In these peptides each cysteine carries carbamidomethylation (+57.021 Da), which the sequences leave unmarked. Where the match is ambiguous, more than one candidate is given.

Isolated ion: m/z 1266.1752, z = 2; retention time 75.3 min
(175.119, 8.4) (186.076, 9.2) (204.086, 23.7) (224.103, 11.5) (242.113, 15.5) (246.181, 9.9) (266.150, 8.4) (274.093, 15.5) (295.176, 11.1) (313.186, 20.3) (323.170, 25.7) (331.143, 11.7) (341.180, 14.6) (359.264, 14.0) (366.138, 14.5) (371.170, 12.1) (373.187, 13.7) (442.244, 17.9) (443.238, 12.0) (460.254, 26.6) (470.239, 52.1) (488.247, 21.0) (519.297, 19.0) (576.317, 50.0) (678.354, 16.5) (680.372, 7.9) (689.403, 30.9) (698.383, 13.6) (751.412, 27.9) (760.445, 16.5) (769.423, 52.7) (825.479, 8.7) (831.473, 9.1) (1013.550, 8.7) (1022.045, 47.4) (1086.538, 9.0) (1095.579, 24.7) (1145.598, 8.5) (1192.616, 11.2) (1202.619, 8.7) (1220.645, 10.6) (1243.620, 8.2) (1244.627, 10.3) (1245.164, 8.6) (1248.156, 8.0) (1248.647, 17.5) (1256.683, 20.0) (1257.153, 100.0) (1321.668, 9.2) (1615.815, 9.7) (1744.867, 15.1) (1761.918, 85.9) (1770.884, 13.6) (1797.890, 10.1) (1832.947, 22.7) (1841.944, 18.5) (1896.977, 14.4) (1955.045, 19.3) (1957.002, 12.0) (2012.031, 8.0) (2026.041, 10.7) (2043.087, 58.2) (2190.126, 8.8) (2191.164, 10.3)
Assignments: 246.181 = y2, 359.264 = y3, 519.297 = y4, 576.317 = y5, 689.403 = y6, 760.445 = y7, 831.473 = y8, 1321.668 = y14, 2191.164 = y22, 242.113 = b3, 341.180 = b4, 488.247 = b5, 698.383 = b7, 769.423 = b8, 1013.550 = y21-H2O++, 224.103 = b3-H2O, 323.170 = b4-H2O, 470.239 = b5-H2O, 680.372 = b7-H2O, 751.412 = b8-H2O, 313.186 = a4, 460.254 = a5, 1257.153 = parent-H2O++, 331.143 = int LGC, 373.187 = int CLV
Likeliest peptide: GPSVFPLAPSSK(me3)STSGGTAALGCLVK
Est. probability: 0.85
Runners-up: none found
Modified residues: trimethylation on K12
Calculated mass: 2530.3465 Da
Precursor error: -4.2 ppm
Intensity explained: 47%
Bond coverage: 13 of 25
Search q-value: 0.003
Stretches of unproven order: G1-S3, P6-L7, P9-K12, S13-T18, V25-K26

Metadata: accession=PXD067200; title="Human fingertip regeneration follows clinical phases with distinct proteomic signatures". Organism(s): Homo sapiens. Recorded for this sample: material: wound fluid; clinical group: fingertip amputation wound; treatment: silicone finger cap. Proteins were cut into peptides with trypsin. Acquisition instrument: Q Exactive HF.